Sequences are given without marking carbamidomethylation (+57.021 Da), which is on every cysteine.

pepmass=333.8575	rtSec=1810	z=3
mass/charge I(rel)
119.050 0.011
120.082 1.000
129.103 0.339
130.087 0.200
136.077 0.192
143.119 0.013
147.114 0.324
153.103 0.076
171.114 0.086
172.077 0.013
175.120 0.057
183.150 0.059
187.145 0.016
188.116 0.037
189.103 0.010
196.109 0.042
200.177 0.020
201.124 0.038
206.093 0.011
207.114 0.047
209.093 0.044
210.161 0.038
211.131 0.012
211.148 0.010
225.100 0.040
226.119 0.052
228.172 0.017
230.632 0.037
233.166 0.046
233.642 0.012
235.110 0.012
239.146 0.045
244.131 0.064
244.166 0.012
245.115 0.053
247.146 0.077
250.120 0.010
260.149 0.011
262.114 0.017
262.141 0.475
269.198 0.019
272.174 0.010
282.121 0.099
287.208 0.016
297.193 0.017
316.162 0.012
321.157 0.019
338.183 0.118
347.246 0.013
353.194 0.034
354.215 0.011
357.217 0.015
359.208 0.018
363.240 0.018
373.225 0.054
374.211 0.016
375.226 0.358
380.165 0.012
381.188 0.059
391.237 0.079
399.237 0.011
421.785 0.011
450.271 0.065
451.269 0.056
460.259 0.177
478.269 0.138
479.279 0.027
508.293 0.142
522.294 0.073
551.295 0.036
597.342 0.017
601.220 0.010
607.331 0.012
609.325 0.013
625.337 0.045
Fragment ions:
m/z 147.114: y1 +K
m/z 262.141: y2 +D
m/z 375.226: y3 +L
m/z 188.116: y3++
m/z 522.294: y4 +F
m/z 609.325: y5 +S
m/z 228.172: b2 +KV
m/z 391.237: b3 +Y
m/z 478.269: b4 +S
m/z 625.337: b5 +F
m/z 129.103: y1-H2O
m/z 130.087: y1-NH3
m/z 244.131: y2-H2O
m/z 245.115: y2-NH3
m/z 357.217: y3-H2O
m/z 210.161: b2-H2O
m/z 211.148: b2-NH3
m/z 373.225: b3-H2O
m/z 374.211: b3-NH3
m/z 460.259: b4-H2O
m/z 230.632: b4-H2O++
m/z 607.331: b5-H2O
m/z 200.177: a2
m/z 363.240: a3
m/z 450.271: a4
m/z 597.342: a5
m/z 207.114: SF-CO internal
m/z 235.110: SF internal
m/z 120.082: F immonium
m/z 136.077: Y immonium
Leading candidate: KVYSFLDK (prob. 99%)
Modified residues: none | Formula: C48H74N10O13 | Calculated mass: 998.5437 Da | Precursor mass error: +7.0 ppm | Share of listed intensity explained: 72% | Bond coverage: 6 of 7

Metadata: Organism: Homo sapiens. Digest: trypsin. Fragmentation = HCD.